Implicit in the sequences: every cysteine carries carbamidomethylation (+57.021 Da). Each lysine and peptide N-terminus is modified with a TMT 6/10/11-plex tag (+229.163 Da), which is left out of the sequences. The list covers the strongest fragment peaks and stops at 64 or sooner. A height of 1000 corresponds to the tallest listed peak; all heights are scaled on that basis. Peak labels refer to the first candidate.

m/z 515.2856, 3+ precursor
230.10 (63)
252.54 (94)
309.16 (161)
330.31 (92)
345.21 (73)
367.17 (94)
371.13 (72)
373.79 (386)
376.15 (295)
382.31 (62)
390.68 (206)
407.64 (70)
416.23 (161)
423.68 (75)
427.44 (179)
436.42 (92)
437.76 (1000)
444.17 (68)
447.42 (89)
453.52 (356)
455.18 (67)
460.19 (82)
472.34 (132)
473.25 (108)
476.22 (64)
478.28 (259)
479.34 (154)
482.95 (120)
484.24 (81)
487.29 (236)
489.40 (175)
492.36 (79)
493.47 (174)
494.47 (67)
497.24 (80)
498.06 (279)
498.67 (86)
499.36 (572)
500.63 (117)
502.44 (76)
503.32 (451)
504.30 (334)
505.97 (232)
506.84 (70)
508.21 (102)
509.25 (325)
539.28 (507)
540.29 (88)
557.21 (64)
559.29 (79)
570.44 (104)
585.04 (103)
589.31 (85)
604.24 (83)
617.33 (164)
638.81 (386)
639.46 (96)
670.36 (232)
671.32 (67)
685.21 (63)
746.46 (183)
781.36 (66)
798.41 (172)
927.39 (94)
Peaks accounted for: 252.54 -> b2²⁺, 309.16 -> b3²⁺, 367.17 -> b1, 373.79 -> b4²⁺, 376.15 -> y1, 437.76 -> b5²⁺, 455.18 -> y5-H2O²⁺, 476.22 -> a2, 503.32 -> b6²⁺, 509.25 -> precursor-H2O³⁺, 539.28 -> y2, 540.29 -> y2+i, 585.04 -> b7²⁺, 589.31 -> a3 or y7²⁺, 617.33 -> b3, 670.36 -> y3, 671.32 -> y3+i, 746.46 -> b4, 781.36 -> y4-NH3, 798.41 -> y4, 927.39 -> y5
Possible peptides:
1. HHLEQMYK: 99%
Mods: only the fixed ones | Calculated mass: 1542.8383 Da | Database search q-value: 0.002 | Protein: Transmembrane protein 201 (Tmem201, A2A8U2) | Residues: 155-162 | Residues whose order the peaks leave open: none

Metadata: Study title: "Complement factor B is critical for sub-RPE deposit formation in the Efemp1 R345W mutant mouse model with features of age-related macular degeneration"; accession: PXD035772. The sample analysed here came from Mus musculus. The protease used was trypsin. The instrument was Orbitrap Fusion Lumos, and the fragmentation method was CID. The fragment scans are low resolution (about ±0.5 m/z).